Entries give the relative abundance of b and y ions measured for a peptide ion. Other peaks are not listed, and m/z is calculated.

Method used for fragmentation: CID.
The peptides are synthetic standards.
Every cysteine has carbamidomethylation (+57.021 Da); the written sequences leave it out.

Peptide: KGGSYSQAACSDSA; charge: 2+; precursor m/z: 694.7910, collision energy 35
292.114 16 = y3
330.177 32 = b4
379.146 48 = y4
493.241 175 = b5
505.722 64 = b10²⁺
539.177 302 = y5
549.238 95 = b11²⁺
580.273 95 = b6
606.751 445 = b12²⁺
610.214 238 = y6
650.267 1000 = b13²⁺
681.251 206 = y7
708.331 175 = b7
779.368 365 = b8
809.309 95 = y8
850.405 460 = b9
896.341 111 = y9
1010.436 333 = b10
1059.405 32 = y10
1097.468 79 = b11
1146.437 48 = y11
1212.495 127 = b12

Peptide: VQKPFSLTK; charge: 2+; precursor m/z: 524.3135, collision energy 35
228.134 300 = b2
248.160 30 = y2
356.229 30 = b3
361.245 20 = y3
410.750 170 = y7²⁺
448.277 30 = y4
474.779 80 = y8²⁺
595.345 20 = y5
600.350 10 = b5
687.382 80 = b6
692.398 1000 = y6
800.466 30 = b7
820.493 620 = y7
901.514 50 = b8

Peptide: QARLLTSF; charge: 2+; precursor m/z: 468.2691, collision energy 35
166.086 1000 = y1
200.103 34 = b2
235.148 103 = b4²⁺
253.118 828 = y2
291.690 23 = b5²⁺
342.214 46 = b6²⁺
354.166 402 = y3
356.204 115 = b3
368.721 69 = y6²⁺
385.730 678 = b7²⁺
404.240 23 = y7²⁺
580.334 46 = y5
582.372 529 = b5
683.420 655 = b6
736.435 218 = y6
770.452 908 = b7
807.472 34 = y7

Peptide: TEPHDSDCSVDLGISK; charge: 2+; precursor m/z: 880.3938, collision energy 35
404.250 20 = y4
465.209 10 = b4
517.334 90 = y5
580.236 10 = b5
632.361 30 = y6
667.268 10 = b6
716.822 30 = y13²⁺
765.349 1000 = y14²⁺
782.295 30 = b7
807.341 10 = b15²⁺
818.462 40 = y8
978.492 60 = y9
1093.519 30 = y10
1128.426 10 = b10
1180.551 60 = y11
1243.453 70 = b11
1295.578 90 = y12
1356.537 20 = b12
1432.637 20 = y13
1526.643 30 = b14
1529.690 20 = y14

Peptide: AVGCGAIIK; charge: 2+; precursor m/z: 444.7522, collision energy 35
147.113 50 = y1
171.113 220 = b2
228.134 30 = b3
260.197 70 = y2
331.189 30 = y6²⁺
359.699 100 = y7²⁺
373.281 40 = y3
388.165 110 = b4
409.234 80 = y8²⁺
501.340 70 = y5
516.224 30 = b6
629.308 60 = b7
661.370 110 = y6
718.392 1000 = y7
742.392 90 = b8

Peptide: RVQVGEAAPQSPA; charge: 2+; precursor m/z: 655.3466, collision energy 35
187.108 20 = y2
256.177 20 = b2
274.140 70 = y3
384.235 30 = b3
402.198 20 = y4
454.751 30 = b9²⁺
483.304 70 = b4
499.251 710 = y5
518.780 20 = b10²⁺
540.325 30 = b5
562.296 230 = b11²⁺
570.288 150 = y6
610.823 70 = b12²⁺
641.325 70 = y7
669.368 90 = b6
740.405 160 = b7
811.442 1000 = b8
827.389 50 = y9
908.495 40 = b9
926.458 40 = y10
1036.553 150 = b10
1054.516 10 = y11
1123.585 380 = b11

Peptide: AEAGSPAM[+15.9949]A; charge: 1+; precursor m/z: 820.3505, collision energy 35
237.090 30 = y2
308.127 20 = y3
405.180 1000 = y4
492.212 100 = y5
513.230 30 = b6
549.234 130 = y6
584.267 110 = b7
620.271 370 = y7
731.303 330 = b8
749.313 10 = y8

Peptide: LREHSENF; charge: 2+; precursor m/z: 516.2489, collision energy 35
166.086 48 = y1
268.651 24 = b4²⁺
270.192 36 = b2
280.129 190 = y2
312.167 24 = b5²⁺
376.688 131 = b6²⁺
399.235 48 = b3
409.172 24 = y3
433.709 1000 = b7²⁺
459.707 48 = y7²⁺
496.204 107 = y4
536.294 286 = b4
623.326 143 = b5
633.263 24 = y5
752.369 381 = b6
762.305 12 = y6
866.411 24 = b7

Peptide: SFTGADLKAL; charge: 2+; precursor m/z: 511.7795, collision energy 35
203.139 217 = y2
235.108 391 = b2
331.234 174 = y3
336.155 174 = b3
394.729 391 = y8²⁺
410.714 43 = b8²⁺
444.318 174 = y4
446.232 304 = b9²⁺
464.214 87 = b5
559.345 261 = y5
579.241 87 = b6
630.382 130 = y6
687.404 522 = y7
692.325 130 = b7
788.451 1000 = y8
820.420 304 = b8
891.457 435 = b9

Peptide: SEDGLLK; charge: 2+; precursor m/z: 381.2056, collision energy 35
147.113 40 = y1
217.082 390 = b2
260.197 40 = y2
332.109 40 = b3
430.302 90 = y4
502.214 20 = b5
545.329 1000 = y5
615.298 30 = b6
674.372 30 = y6

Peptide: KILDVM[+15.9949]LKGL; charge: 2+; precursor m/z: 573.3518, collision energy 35
189.123 79 = y2
242.186 238 = b2
317.218 222 = y3
338.707 79 = y6²⁺
355.270 190 = b3
358.704 32 = b6²⁺
415.246 16 = b7²⁺
430.302 159 = y4
452.762 111 = y8²⁺
470.297 524 = b4
479.294 190 = b8²⁺
507.804 270 = b9²⁺
509.304 48 = y9²⁺
577.338 63 = y5
676.406 556 = y6
716.401 349 = b6
791.433 397 = y7
829.485 889 = b7
904.517 1000 = y8
957.580 222 = b8
1017.601 556 = y9